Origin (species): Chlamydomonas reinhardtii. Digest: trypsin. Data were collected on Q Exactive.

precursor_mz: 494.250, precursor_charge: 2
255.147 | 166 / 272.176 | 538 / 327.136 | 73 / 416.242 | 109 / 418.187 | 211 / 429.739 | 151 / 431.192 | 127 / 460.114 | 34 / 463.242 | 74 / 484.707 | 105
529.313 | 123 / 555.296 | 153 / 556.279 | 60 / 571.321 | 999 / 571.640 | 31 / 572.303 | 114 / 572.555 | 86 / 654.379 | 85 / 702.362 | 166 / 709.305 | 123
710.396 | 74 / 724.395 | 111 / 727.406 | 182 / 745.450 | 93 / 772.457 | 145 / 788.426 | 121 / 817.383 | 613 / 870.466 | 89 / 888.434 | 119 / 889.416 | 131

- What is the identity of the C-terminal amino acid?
  Arginine (R).

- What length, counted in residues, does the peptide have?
  The peptide has 9 residues.

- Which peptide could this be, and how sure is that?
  {"VADMLADPR": "high"}

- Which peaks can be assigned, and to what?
  255.147: y(2)-NH3, 272.176: y(2), 571.321: y(5), 702.362: y(6), 817.383: y(7), 888.434: y(8)

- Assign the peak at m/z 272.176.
  m/z 272.176 is labelled y(2), which refers to the last 2 residues (PR), charge 1+.

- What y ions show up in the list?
  y2, y5, y6, y7 and y8.

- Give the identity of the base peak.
  The peak at m/z 571.321 is assigned to y(5), which represents the last 5 residues (LADPR), charge 1+.

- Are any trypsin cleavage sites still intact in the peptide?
  No missed cleavages.